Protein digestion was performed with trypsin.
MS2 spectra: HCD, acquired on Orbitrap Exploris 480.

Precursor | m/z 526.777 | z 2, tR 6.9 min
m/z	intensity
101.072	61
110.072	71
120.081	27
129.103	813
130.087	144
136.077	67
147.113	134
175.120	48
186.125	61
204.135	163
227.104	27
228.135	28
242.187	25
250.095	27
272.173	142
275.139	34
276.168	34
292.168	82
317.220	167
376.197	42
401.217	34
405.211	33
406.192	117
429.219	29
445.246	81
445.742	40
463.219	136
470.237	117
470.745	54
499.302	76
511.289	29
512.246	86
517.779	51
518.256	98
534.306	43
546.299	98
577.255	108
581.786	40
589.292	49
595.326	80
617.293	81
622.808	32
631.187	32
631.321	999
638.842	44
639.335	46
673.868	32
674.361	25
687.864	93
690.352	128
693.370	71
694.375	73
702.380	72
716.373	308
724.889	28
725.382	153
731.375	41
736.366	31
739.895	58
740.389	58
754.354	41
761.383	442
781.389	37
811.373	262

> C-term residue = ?
Arginine (R).

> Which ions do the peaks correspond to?
b6-NH3 (631.321), y7 (761.383), y6 (690.352), y5 (577.255), p-NH3^2+ (518.256), b2 (292.168), y8^2+ (445.246), imm(Y) (136.077), p-H2O^2+ (517.779), y1 (175.120), y2 (276.168), b2-NH3 (275.139), y3 (405.211)

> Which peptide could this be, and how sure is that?
#1 YKALGDETR, secure

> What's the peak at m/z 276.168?
Ion y2 is the peak at m/z 276.168: the last 2 residues (TR), charge 1+.

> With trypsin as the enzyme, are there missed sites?
missed=1; after K2.